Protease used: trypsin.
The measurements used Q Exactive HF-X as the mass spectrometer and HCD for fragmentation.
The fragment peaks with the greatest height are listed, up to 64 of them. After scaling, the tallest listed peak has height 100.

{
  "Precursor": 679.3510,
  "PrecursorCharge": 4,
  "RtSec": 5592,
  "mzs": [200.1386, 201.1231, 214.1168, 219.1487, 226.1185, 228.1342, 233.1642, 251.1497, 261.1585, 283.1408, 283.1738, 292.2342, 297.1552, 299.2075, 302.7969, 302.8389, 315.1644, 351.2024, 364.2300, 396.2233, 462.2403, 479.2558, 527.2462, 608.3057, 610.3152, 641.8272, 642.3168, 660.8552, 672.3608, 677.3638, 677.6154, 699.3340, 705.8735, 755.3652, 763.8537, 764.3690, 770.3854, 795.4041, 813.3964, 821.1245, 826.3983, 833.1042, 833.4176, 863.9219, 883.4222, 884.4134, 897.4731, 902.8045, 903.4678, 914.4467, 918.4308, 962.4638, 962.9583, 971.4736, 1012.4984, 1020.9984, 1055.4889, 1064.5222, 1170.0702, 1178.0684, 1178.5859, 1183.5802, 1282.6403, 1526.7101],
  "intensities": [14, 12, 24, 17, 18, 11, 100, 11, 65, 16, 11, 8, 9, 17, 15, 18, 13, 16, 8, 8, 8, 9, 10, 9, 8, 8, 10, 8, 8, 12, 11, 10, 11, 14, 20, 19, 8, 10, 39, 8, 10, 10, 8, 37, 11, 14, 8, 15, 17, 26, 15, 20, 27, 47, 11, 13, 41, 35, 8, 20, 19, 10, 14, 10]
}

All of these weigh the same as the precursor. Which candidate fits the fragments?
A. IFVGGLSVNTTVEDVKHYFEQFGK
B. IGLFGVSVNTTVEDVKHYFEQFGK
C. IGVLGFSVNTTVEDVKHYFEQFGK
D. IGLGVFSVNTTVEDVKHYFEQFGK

Selected: A, IFVGGLSVNTTVEDVKHYFEQFGK.

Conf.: 99%
Assignments: internal LS 201.1231, internal VN 214.1168, internal GGL 228.1342, a2 233.1642, b2 261.1585, internal VNT-H2O 297.1552, internal VNT 315.1644, y3 351.2024, y4-NH3 462.2403, y4 479.2558, y5 608.3057, y10^2 641.8272, y11^2 699.3340, y6 755.3652, y12^2 763.8537, y13^2 813.3964, y14^2 863.9219, y15^2 914.4467, y7 918.4308, y16-H2O^2 962.4638, y16-NH3^2 962.9583, y16^2 971.4736, y17-NH3^2 1012.4984, y17^2 1020.9984, y8 1055.4889, y18^2 1064.5222, y21^2 1178.0684, y9 1183.5802, y10 1282.6403, y12 1526.7101